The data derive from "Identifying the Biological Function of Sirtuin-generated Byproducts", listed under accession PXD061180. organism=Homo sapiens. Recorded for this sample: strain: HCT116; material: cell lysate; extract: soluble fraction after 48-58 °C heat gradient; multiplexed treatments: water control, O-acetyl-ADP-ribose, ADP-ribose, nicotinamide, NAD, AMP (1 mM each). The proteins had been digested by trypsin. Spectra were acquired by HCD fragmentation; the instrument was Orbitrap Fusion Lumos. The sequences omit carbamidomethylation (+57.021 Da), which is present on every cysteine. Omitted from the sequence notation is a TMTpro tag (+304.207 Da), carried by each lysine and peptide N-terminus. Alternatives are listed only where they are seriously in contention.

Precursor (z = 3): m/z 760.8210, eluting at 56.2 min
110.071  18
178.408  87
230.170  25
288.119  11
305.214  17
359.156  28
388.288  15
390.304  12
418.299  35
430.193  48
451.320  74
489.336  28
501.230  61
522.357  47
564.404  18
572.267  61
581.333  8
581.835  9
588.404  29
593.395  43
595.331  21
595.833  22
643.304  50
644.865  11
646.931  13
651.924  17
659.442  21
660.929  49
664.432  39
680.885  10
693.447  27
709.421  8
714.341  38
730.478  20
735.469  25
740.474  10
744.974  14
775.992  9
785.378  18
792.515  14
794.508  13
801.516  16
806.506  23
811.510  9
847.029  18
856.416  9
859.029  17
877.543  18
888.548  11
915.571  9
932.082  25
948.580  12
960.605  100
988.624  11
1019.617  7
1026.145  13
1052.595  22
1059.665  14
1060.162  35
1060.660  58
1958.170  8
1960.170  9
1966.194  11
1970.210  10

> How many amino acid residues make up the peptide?
Peptide length = 14 residues.

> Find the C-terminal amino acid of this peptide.
K (lysine).

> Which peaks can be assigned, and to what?
960.605 is y6 | 451.320 is y1 | 660.929 is b8++ | 418.299 is b1 | 588.404 is b3 | 489.336 is b2 | 693.447 is y3 | 932.082 is y13++ | 659.442 is b4 | 730.478 is b5 | 564.404 is y2 | 847.029 is y11++ | 305.214 is whole tag | 651.924 is b8-H2O++ | 859.029 is b12++ | 801.516 is b6 | 792.515 is y4 | 744.974 is b10++ | 794.508 is b11++ | 390.304 is a1 | 888.548 is b7 | 740.474 is y8++ | 811.510 is y10++ | 775.992 is y9++ | 915.571 is b13++

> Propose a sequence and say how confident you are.
IAVAAASKPAVEIK
Estimated confidence: 0.99
Close rivals: none